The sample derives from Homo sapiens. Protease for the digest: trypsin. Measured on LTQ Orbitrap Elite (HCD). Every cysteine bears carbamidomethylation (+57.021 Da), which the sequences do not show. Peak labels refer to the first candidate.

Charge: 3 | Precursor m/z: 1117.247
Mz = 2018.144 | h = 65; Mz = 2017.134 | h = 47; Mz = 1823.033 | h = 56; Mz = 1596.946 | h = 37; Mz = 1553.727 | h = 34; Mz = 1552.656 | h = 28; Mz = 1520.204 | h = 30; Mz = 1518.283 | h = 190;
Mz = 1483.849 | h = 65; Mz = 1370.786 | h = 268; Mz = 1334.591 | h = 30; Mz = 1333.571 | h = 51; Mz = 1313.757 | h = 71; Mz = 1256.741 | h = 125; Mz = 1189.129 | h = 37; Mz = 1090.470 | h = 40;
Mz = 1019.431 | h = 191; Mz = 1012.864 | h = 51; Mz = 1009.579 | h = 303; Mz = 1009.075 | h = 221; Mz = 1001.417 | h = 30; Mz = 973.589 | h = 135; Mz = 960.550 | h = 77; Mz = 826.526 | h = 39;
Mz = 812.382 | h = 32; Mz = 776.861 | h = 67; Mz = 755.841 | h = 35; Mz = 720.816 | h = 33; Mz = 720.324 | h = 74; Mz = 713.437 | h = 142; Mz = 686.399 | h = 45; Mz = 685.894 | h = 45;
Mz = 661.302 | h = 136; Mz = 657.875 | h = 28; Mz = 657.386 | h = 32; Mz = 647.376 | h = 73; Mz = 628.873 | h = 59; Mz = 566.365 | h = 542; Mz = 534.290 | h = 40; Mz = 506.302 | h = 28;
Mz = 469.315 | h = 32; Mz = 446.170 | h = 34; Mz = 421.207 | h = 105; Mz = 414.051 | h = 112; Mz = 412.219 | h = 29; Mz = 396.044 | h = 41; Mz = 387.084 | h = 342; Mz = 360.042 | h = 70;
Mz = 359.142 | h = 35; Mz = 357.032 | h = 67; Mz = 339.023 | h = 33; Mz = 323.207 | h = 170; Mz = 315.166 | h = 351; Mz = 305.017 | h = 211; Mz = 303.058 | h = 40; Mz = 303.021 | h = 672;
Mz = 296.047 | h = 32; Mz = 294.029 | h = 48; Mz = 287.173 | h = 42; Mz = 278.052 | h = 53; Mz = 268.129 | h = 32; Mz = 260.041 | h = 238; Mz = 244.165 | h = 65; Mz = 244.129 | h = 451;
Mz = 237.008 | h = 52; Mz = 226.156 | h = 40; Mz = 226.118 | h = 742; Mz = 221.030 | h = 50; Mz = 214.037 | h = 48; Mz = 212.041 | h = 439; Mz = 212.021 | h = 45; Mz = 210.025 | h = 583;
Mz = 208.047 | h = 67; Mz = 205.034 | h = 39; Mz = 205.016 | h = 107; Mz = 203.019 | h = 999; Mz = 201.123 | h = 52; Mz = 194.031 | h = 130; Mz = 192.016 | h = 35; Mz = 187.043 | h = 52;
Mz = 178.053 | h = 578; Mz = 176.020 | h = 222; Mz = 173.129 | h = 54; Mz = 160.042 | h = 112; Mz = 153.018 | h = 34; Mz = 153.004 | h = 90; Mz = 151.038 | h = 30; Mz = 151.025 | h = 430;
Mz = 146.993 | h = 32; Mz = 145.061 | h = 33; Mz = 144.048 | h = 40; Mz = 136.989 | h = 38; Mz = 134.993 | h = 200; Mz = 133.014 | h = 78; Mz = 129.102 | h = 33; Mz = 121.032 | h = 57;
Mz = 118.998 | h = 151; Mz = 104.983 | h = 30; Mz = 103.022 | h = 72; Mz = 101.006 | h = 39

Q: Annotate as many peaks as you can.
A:
* 129.10 = y1-H2O
* 145.06 = b1
* 226.12 = b2-H2O
* 226.16 = y2-H2O
* 244.13 = b2
* 244.17 = y2
* 287.17 = a3
* 315.17 = b3
* 323.21 = internal PPK
* 412.22 = b4
* 421.21 = internal PPPE
* 446.17 = internal PSTC
* 469.32 = y4
* 534.29 = internal PPPEL
* 566.37 = y5
* 628.87 = y11^2+
* 647.38 = internal PPPELL
* 657.39 = y12^2+
* 685.89 = y13^2+
* 686.40 = y13^2+ iso1
* 713.44 = y6
* 755.84 = b14-NH3^2+
* 826.53 = y7
* 960.55 = y18^2+
* 973.59 = y8
* 1009.08 = y19^2+
* 1009.58 = y19^2+ iso1
* 1256.74 = y11
* 1313.76 = y12
* 1333.57 = b12
* 1370.79 = y13
* 1483.85 = y14
* 1518.28 = y28^2+
* 1596.95 = y15
* 1823.03 = y17
* 2017.13 = y19
* 2018.14 = y19 iso1

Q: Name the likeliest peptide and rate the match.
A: [Carbamyl]-TVAPSTCSKPTCPPPELLGGPSVFIFPPKPK (confidence 90%)

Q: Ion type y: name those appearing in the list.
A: y2, y4, y5, y6, y7, y8, y11, y12, y13, y14, y15, y17, y18, y19 and y28.

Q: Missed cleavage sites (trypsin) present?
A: The peptide contains none.

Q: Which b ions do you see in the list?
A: b1, b2, b3, b4 and b12.